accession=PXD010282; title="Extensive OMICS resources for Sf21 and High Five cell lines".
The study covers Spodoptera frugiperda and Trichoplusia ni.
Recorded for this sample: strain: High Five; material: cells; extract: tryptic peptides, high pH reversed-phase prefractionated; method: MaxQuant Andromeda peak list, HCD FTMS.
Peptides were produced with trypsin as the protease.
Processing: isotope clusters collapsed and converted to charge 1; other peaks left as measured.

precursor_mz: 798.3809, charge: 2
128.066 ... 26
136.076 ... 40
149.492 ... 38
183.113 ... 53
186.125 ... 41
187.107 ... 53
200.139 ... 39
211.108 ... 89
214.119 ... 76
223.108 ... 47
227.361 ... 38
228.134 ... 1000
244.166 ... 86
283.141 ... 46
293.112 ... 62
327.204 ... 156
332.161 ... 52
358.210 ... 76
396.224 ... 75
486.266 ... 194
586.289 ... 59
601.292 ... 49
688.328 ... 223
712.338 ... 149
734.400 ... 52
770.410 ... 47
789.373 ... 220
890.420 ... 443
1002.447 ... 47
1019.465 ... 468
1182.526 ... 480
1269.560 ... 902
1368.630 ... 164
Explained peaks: 136.076 Imm-Y, 186.125 internal-NV-CO, 187.107 internal-VS, 200.139 a2+, 211.108 b2-NH3+, 214.119 internal-NV, 228.134 b2+, 244.166 y2+, 293.112 internal-YE, 327.204 b3+, 358.210 y3+, 396.224 b4-H2O+, 486.266 y4+, 601.292 y5+, 688.328 y6+, 789.373 y7+, 890.420 y8+, 1002.447 y9-NH3+, 1019.465 y9+, 1182.526 y10+, 1269.560 y11+, 1368.630 y12+
Match: INVSYETTSDQNPK
Assignment confidence: high, 99%
Elemental formula: C67H106N18O27; Theoretical neutral mass: 1594.7475 Da; Matched intensity: 89%; Backbone bonds with an ion: 11 of 13; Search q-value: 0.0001; Taxon: Trichoplusia ni; Observed mass: 1594.747 Da; Order not fixed by the main ion series: I1-N2, P13-K14